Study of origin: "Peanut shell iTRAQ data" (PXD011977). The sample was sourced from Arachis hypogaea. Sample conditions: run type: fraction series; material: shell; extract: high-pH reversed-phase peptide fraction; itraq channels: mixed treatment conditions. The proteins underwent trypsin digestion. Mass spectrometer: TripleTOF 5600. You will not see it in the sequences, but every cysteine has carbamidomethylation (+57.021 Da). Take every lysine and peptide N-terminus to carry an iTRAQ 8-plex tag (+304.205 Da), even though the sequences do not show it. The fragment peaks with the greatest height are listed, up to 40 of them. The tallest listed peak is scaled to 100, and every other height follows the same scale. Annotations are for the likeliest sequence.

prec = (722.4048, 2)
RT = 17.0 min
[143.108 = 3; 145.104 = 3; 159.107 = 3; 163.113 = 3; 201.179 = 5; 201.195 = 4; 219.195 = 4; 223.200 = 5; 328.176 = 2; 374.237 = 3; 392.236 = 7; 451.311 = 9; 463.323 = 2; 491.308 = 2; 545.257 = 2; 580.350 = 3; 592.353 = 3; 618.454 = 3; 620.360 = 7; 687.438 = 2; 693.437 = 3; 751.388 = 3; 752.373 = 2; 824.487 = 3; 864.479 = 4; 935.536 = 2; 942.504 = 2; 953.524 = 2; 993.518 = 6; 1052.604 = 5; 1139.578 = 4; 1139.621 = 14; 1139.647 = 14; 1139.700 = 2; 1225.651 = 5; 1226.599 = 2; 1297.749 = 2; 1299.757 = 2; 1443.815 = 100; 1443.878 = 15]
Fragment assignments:
| m/z | ion |
|---|---|
| 451.311 | y1 +K |
| 580.350 | y2 +E |
| 693.437 | y3 +L |
| 824.487 | y4 +M |
| 953.524 | y5 +E |
| 1052.604 | y6 +V |
| 491.308 | b2 +SV |
| 620.360 | b3 +E |
| 751.388 | b4 +M |
| 864.479 | b5 +L |
| 993.518 | b6 +E |
| 463.323 | a2 |
| 592.353 | a3 |
Putative IDs:
  SVEMLEK 99%
Calculated mass: 1442.8264 Da
Matched intensity: 19%
Bond coverage: 6 of 6
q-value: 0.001
Measured neutral mass: 1442.795 Da
Order not shown by the fragments: none